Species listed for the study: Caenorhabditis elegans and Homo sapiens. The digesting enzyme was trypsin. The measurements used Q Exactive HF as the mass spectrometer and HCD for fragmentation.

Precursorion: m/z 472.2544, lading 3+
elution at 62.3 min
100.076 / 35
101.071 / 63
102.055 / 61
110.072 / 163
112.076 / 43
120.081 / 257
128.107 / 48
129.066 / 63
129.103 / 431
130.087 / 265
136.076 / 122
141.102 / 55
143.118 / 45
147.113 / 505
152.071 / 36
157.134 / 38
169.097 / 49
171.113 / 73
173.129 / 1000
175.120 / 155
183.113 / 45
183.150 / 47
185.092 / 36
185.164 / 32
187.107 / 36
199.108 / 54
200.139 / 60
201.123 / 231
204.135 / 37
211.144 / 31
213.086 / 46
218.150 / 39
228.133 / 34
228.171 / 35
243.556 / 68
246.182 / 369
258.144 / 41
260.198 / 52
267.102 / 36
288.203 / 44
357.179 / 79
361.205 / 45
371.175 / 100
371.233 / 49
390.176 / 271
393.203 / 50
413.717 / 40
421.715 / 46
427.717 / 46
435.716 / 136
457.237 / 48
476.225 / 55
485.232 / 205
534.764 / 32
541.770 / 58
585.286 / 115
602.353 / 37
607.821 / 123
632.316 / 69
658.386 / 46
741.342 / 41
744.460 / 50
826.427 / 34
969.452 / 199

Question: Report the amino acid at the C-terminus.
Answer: It is lysine (K).

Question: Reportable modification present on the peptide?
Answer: The answer is no.

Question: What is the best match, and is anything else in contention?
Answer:
1. SLGFRDHGAIDVK	99%

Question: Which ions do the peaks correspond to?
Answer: {"147.113": "y1", "246.182": "y2", "361.205": "y3", "602.353": "y6", "427.717": "y8 2+", "607.821": "y11 2+", "201.123": "b2", "258.144": "b3", "435.716": "b8 2+", "585.286": "b11 2+", "129.103": "y1-H2O", "130.087": "y1-NH3", "228.171": "y2-H2O", "183.113": "b2-H2O", "173.129": "a2", "101.071": "internal GA-CO", "129.066": "internal GA", "143.118": "internal LG-CO", "171.113": "internal LG", "357.179": "internal GAID", "476.225": "internal GFRD", "110.072": "imm(H)", "120.081": "imm(F)"}

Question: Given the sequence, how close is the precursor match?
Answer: The error is +3.5 ppm relative to the theoretical m/z of 472.2528.